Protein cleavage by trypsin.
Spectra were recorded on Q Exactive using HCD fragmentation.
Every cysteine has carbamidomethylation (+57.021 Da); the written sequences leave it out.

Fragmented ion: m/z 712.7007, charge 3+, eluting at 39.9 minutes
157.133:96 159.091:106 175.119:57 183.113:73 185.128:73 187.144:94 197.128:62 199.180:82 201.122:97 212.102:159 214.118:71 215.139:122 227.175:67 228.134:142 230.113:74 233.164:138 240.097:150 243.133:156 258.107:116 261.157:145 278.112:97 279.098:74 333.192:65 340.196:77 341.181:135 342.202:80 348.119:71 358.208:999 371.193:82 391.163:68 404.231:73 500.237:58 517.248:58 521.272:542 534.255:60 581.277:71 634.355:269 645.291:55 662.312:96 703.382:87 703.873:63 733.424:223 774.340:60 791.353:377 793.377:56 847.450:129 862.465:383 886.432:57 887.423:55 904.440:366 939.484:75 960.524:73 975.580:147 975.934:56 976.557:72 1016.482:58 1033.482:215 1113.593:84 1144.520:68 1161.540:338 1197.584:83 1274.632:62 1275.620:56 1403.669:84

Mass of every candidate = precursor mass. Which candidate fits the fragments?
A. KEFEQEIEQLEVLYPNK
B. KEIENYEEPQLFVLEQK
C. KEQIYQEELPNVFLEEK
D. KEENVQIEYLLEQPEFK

The peptide is KEFEQEIEQLEVLYPNK (A).

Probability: 99%
Ion assignments: [(261.157, "y2"), (358.208, "y3"), (521.272, "y4"), (634.355, "y5"), (733.424, "y6"), (862.465, "y7"), (534.255, "b4"), (662.312, "b5"), (791.353, "b6"), (904.440, "b7"), (1033.482, "b8"), (517.248, "b8 2+"), (1161.540, "b9"), (581.277, "b9 2+"), (1274.632, "b10"), (1403.669, "b11"), (340.196, "y3-H2O"), (341.181, "y3-NH3"), (645.291, "b5-NH3"), (886.432, "b7-H2O"), (1144.520, "b9-NH3"), (212.102, "internal PN"), (215.139, "internal EI-CO"), (230.113, "internal EQ-CO"), (240.097, "internal EQ-H2O"), (243.133, "internal EI"), (258.107, "internal EQ"), (342.202, "internal LEV"), (371.193, "internal QEI"), (500.237, "internal EQEI")]